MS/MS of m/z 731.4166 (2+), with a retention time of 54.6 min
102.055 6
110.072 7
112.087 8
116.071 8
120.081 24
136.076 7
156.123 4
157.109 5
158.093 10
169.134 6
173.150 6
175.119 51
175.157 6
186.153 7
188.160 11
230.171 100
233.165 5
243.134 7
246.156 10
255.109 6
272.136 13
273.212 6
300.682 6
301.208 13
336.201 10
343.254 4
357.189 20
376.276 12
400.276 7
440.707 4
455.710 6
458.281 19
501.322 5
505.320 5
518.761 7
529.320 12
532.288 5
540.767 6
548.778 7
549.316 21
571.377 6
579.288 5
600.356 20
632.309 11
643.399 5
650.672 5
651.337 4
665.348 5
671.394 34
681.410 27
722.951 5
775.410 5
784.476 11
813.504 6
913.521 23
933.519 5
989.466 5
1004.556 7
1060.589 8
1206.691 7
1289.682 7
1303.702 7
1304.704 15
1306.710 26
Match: [TMT6plex]-K[Succinyl]AAALEFLNR
Match confidence: probable
Modifications: a TMT 6/10/11-plex tag on the N-terminus and succinylation on K1 | Molecular formula: C63[13C]4H109N16[15N]O19 | Theoretical neutral mass: 1460.8190 Da | Precursor error: -0.3 ppm | Bonds covered: 8 of 9 | Protein: Stress-induced-phosphoprotein 1 (Stip1, Q60864) | Location: 78-87 | Species: Mus musculus | Measured neutral mass: 1460.819 Da | Order taken from the database: L8-N9
Labelled peaks:
102.055 6 E immonium
110.072 7 unknown
112.087 8 R-NH3 immonium
116.071 8 unknown
120.081 24 F immonium
136.076 7 unknown
156.123 4 unknown
157.109 5 y1-H2O
158.093 10 y1-NH3
169.134 6 unknown
173.150 6 unknown
175.119 51 y1
175.157 6 unknown
186.153 7 unknown
188.160 11 unknown
230.171 100 whole tag
233.165 5 unknown
243.134 7 unknown
246.156 10 unknown
255.109 6 unknown
272.136 13 y2-NH3
273.212 6 unknown
300.682 6 unknown
301.208 13 unknown
336.201 10 unknown
343.254 4 unknown
357.189 20 unknown
376.276 12 unknown
400.276 7 unknown
440.707 4 unknown
455.710 6 unknown
458.281 19 b1
501.322 5 a2
505.320 5 unknown
518.761 7 unknown
529.320 12 b2
532.288 5 y4-NH3
540.767 6 unknown
548.778 7 unknown
549.316 21 y4
571.377 6 unknown
579.288 5 unknown
600.356 20 b3
632.309 11 unknown
643.399 5 a4
650.672 5 unknown
651.337 4 unknown
665.348 5 unknown
671.394 34 b4
681.410 27 unknown
722.951 5 unknown
775.410 5 unknown
784.476 11 b5
813.504 6 unknown
913.521 23 b6
933.519 5 y8
989.466 5 unknown
1004.556 7 y9
1060.589 8 b7
1206.691 7 unknown
1289.682 7 unknown
1303.702 7 unknown
1304.704 15 unknown
1306.710 26 unknown

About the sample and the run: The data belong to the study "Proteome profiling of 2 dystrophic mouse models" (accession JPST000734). Derived from Mus musculus. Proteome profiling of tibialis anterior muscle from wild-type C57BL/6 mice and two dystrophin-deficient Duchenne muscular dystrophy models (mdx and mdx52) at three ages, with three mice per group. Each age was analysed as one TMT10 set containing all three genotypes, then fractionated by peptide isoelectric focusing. The sample was digested using trypsin. Which instrument and fragmentation? Q Exactive and HCD.